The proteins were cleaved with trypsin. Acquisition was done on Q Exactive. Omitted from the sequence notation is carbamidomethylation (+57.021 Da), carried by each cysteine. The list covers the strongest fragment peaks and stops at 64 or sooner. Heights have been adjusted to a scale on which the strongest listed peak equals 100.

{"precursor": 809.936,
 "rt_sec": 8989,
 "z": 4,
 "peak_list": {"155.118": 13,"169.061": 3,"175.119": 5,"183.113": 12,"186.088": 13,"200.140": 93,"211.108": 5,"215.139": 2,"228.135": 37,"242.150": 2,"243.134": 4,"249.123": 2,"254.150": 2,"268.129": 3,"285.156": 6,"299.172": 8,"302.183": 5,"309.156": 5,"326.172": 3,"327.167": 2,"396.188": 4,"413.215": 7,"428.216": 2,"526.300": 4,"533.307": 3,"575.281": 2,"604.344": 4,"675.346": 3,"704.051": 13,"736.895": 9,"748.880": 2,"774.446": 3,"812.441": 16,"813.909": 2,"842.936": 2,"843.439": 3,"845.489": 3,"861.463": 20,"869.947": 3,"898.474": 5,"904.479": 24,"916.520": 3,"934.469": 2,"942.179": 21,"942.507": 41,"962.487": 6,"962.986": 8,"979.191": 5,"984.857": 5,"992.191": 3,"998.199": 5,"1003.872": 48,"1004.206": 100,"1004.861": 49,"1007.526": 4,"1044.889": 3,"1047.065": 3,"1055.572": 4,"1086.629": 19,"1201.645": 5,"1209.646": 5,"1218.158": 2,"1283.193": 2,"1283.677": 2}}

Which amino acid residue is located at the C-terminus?
Arginine [R].

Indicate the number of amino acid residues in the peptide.
Length: 31 residues.

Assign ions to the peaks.
1004.206 [y29(3+) isotope]; 200.140 [a2]; 1003.872 [y29(3+)]; 942.507 [y27(3+) isotope]; 228.135 [b2]; 904.479 [y26(3+)]; 942.179 [y27(3+)]; 861.463 [y25(3+)]; 1086.629 [y12]; 812.441 [y24(3+)]; 704.051 [y21(3+)]; 186.088 [int(GQ)]; 736.895 [y15(2+)]; 299.172 [int(IGQ)]; 413.215 [b4]; 285.156 [b3]; 984.857 [y28(3+)]; 175.119 [y1]; 1209.646 [y24-NH3(2+)]; 211.108 [b2-NH3]; 1201.645 [y13]; 604.344 [y6]; 243.134 [int(LE)]; 1055.572 [y21(2+)]; 396.188 [b4-NH3]; 526.300 [b5]; 774.446 [y8]; 326.172 [int(PLD)]; 916.520 [y10]; 268.129 [b3-NH3]; 843.439 [y17(2+) isotope]; 845.489 [y9]; 1047.065 [y21-NH3(2+)]; 533.307 [y5]; 428.216 [int(GQLE)]; 242.150 [int(QL)]; 1218.158 [y24(2+)]; 842.936 [y17(2+)]; 215.139 [int(LE-CO)]

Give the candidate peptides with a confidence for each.
NIGQLEFPLDAVVRPDRDDGLAAGIASVATR (prob. 99%)

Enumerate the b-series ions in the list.
b2, b3, b4 and b5.

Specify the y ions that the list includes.
y1, y5, y6, y8, y9, y10, y12, y13, y15, y17, y21, y24, y25, y26, y27, y28 and y29.